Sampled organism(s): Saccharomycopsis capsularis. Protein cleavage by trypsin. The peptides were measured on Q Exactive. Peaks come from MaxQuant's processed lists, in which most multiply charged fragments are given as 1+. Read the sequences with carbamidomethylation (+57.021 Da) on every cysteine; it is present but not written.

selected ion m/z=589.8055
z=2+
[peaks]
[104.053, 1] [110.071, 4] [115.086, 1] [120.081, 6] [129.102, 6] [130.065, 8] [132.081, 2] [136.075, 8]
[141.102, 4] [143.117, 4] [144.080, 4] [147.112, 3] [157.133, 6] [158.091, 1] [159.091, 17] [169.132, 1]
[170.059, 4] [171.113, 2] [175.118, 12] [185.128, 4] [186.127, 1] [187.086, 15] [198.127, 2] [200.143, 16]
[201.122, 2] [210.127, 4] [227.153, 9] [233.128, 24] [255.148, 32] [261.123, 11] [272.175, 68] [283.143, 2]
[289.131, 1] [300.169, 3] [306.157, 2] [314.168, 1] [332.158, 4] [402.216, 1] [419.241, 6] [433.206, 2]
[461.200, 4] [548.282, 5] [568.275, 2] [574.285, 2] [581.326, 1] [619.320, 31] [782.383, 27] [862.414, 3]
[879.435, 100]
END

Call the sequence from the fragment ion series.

A precursor at m/z 589.8055 with charge 2+ means a neutral mass of 1177.596 Da.

Beginning at water plus a proton (19.018), read the y ions from the C-terminus:
y1 175.118: +156.100 = R
y2 306.157: +131.039 = M
y3 419.241: +113.084 = L/I
y4 548.282: +129.041 = E
y5 619.320: +71.038 = A
y6 782.383: +163.063 = Y
y7 879.435: +97.052 = P
From the end of the y ladder to the whole peptide (MH+): 299.17 = a gap that could be L/I + W

What the steps support is (299.17 Da)PYAELMR; they leave the rest open. L = Leu or Ile.

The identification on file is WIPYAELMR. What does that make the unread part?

299.17 = WI (calculated 299.163)
Its calculated mass is 1177.595 Da, and the precursor gives 1177.596.

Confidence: firm
Peak assignments:
- 104.053: M immonium
- 136.075: Y immonium
- 158.091: y1-NH3
- 159.091: W immonium
- 175.118: y1
- 233.128: PY-CO internal
- 261.123: PY internal
- 272.175: a2
- 289.131: y2-NH3
- 300.169: b2
- 306.157: y2
- 314.168: AEL internal
- 332.158: PYA internal
- 402.216: y3-NH3
- 419.241: y3
- 461.200: PYAE internal
- 548.282: y4
- 574.285: PYAEL internal
- 619.320: y5
- 782.383: y6
- 862.414: y7-NH3
- 879.435: y7